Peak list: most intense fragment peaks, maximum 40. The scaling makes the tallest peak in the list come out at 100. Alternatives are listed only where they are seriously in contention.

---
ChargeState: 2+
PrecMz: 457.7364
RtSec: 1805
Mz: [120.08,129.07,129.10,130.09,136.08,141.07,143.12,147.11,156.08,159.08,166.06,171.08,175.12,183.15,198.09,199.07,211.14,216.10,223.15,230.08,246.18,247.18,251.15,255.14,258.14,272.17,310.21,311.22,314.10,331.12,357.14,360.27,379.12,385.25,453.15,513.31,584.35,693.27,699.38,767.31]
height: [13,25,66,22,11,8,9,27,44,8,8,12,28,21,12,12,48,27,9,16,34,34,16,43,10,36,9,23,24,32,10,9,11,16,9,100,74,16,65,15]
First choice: TNDAGAIPR
Confidence: 0.99
Modifications: none
Monoisotopic mass: 913.4617 Da
Error: -3.8 ppm
Share of listed intensity explained: 57%
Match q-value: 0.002
Protein match: 1-phosphatidylinositol-3-phosphate 5-kinase (AXG93_4324s1170, A0A176VZV8)
Taxon: Marchantia polymorpha
Observed mass: 913.458 Da
Residues whose order the peaks leave open: T1-N2, G5-A6
Annotated peaks: 513.31 is y5 | 584.35 is y6 | 699.38 is y7 | 211.14 is internal-IP | 255.14 is y2-NH3 | 272.17 is y2 | 331.12 is b3 | 175.12 is y1 | 216.10 is b2 | 129.07 is internal-AG | 314.10 is b3-NH3 | 183.15 is internal-IP-CO | 385.25 is y3 | 230.08 is internal-ND | 198.09 is b2-H2O | 199.07 is b2-NH3

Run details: The sample under study is from Marchantia polymorpha. Protein cleavage by trypsin. For these measurements the instrument was Orbitrap Exploris 480 and fragmentation was done by HCD.